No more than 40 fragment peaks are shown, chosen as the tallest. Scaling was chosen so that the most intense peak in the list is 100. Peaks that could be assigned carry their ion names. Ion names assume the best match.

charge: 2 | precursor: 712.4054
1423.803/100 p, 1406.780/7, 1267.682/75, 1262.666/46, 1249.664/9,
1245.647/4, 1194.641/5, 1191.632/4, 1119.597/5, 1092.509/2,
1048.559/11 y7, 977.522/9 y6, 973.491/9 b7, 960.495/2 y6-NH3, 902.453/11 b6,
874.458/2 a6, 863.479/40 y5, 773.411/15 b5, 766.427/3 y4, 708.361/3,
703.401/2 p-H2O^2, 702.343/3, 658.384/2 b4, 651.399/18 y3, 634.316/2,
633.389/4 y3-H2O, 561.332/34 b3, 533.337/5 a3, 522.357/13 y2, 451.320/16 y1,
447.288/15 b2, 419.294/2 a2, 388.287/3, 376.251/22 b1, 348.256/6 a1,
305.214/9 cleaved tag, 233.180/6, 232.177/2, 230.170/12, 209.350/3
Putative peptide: [+304.2071]-AANPDEAK[+304.2071]
Assignment confidence: 99%
Chemical formula: C49[13C]14H104N12[15N]4O20
Precursor error: -0.1 ppm
Explained intensity: 65%
Bonds covered: 7 of 7
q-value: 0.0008
Protein's organism: Python bivittatus
Measured neutral mass: 1422.796 Da
Order not shown by the fragments: none

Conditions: Derived from Python bivittatus. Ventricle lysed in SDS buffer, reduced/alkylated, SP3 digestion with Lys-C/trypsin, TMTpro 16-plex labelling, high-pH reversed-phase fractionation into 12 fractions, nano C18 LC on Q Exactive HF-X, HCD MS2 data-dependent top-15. The sample: material: heart ventricle tissue; mixed: pooled feeding timepoints (TMT multiplex). Proteolysis: trypsin. The measurements were made on Q Exactive HF-X. Fragments with a clear isotope pattern were recalculated as singly charged ions.